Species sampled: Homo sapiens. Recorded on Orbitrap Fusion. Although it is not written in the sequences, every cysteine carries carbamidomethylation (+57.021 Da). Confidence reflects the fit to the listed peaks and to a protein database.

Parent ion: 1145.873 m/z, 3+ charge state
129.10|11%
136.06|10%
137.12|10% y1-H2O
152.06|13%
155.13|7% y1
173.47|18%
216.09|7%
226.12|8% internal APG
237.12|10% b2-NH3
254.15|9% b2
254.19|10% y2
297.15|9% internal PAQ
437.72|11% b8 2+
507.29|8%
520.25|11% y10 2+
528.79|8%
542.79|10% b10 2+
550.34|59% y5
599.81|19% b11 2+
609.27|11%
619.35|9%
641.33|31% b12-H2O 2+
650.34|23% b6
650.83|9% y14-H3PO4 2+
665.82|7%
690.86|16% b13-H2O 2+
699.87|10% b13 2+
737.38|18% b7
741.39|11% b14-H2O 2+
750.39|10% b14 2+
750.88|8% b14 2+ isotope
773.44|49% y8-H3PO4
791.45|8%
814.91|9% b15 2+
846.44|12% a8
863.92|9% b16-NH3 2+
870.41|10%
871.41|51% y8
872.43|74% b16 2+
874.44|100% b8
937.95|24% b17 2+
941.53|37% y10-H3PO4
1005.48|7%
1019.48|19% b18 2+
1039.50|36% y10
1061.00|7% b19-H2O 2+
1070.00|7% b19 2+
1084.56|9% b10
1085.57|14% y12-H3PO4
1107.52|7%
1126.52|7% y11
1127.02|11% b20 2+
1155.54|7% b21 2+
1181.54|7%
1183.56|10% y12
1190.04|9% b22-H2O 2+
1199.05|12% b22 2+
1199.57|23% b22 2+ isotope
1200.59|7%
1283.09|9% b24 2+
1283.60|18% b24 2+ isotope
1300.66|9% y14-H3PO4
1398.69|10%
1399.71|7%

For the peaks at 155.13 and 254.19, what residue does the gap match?
Peak-to-peak difference 99.06; matches valine (V), residue mass 99.07.

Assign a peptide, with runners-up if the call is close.
SR[Label:13C(6)15N(4)]PEAVSHPLNTVTEDMYTNGSPAPGS[Phospho]PAQVK[Label:13C(6)15N(2)] (0.99)

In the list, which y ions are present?
y1, y2, y5, y8, y10, y11 and y12.

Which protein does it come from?
55 kDa erythrocyte membrane protein (MPP1, Q00013), residues 31 to 62.